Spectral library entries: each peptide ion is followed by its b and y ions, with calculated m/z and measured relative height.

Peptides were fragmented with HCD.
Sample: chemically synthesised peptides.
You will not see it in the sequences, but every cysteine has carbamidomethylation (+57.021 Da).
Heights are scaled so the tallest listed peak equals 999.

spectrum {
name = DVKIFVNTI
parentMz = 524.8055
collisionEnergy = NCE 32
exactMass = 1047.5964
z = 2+
m/z = 132.10 intensity = 783 id = y1
m/z = 215.10 intensity = 313 id = b2
m/z = 233.15 intensity = 979 id = y2
m/z = 343.20 intensity = 274 id = b3
m/z = 347.19 intensity = 98 id = y3
m/z = 351.71 intensity = 20 id = b6++
m/z = 456.28 intensity = 764 id = b4
m/z = 459.26 intensity = 59 id = b8++
m/z = 593.33 intensity = 20 id = y5
m/z = 603.35 intensity = 999 id = b5
m/z = 702.42 intensity = 705 id = b6
m/z = 816.46 intensity = 490 id = b7
m/z = 834.51 intensity = 215 id = y7
m/z = 917.51 intensity = 98 id = b8
}

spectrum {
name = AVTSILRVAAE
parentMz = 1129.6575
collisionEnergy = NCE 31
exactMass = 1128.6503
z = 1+
m/z = 359.19 intensity = 250 id = b4
m/z = 472.28 intensity = 410 id = b5
m/z = 545.30 intensity = 240 id = y5
m/z = 585.36 intensity = 160 id = b6
m/z = 658.39 intensity = 180 id = y6
m/z = 741.46 intensity = 999 id = b7
m/z = 771.47 intensity = 130 id = y7
m/z = 840.53 intensity = 240 id = b8
m/z = 858.50 intensity = 180 id = y8
m/z = 911.57 intensity = 220 id = b9
m/z = 982.60 intensity = 929 id = b10
}

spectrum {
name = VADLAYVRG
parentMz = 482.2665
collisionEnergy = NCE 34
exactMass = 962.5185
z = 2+
m/z = 171.11 intensity = 420 id = b2
m/z = 232.14 intensity = 40 id = y2
m/z = 286.14 intensity = 569 id = b3
m/z = 331.21 intensity = 100 id = y3
m/z = 339.70 intensity = 10 id = y6++
m/z = 399.22 intensity = 30 id = b4
m/z = 470.26 intensity = 10 id = b5
m/z = 494.27 intensity = 450 id = y4
m/z = 565.31 intensity = 839 id = y5
m/z = 678.39 intensity = 460 id = y6
m/z = 732.39 intensity = 20 id = b7
m/z = 793.42 intensity = 999 id = y7
m/z = 864.46 intensity = 490 id = y8
}

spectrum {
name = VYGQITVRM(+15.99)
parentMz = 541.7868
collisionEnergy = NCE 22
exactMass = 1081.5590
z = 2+
m/z = 166.05 intensity = 50 id = y1
m/z = 263.14 intensity = 400 id = b2
m/z = 320.16 intensity = 70 id = b3
m/z = 322.15 intensity = 100 id = y2
m/z = 382.21 intensity = 20 id = y6++
m/z = 410.72 intensity = 50 id = y7++
m/z = 421.22 intensity = 80 id = y3
m/z = 448.22 intensity = 160 id = b4
m/z = 459.26 intensity = 20 id = b8++
m/z = 492.25 intensity = 220 id = y8++
m/z = 522.27 intensity = 440 id = y4
m/z = 561.30 intensity = 110 id = b5
m/z = 635.35 intensity = 360 id = y5
m/z = 662.35 intensity = 20 id = b6
m/z = 761.42 intensity = 20 id = b7
m/z = 763.41 intensity = 90 id = y6
m/z = 820.43 intensity = 999 id = y7
m/z = 917.52 intensity = 50 id = b8
m/z = 983.50 intensity = 110 id = y8
}

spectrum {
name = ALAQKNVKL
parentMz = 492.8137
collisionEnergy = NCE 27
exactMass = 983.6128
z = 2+
m/z = 132.10 intensity = 60 id = y1
m/z = 185.13 intensity = 949 id = b2
m/z = 256.17 intensity = 180 id = b3
m/z = 260.20 intensity = 360 id = y2
m/z = 359.27 intensity = 40 id = y3
m/z = 365.23 intensity = 60 id = y6++
m/z = 384.22 intensity = 90 id = b4
m/z = 400.75 intensity = 969 id = y7++
m/z = 427.27 intensity = 200 id = b8++
m/z = 457.30 intensity = 450 id = y8++
m/z = 473.31 intensity = 140 id = y4
m/z = 512.32 intensity = 50 id = b5
m/z = 601.40 intensity = 280 id = y5
m/z = 626.36 intensity = 140 id = b6
m/z = 725.43 intensity = 559 id = b7
m/z = 729.46 intensity = 250 id = y6
m/z = 800.50 intensity = 999 id = y7
m/z = 853.53 intensity = 30 id = b8
m/z = 913.58 intensity = 20 id = y8
}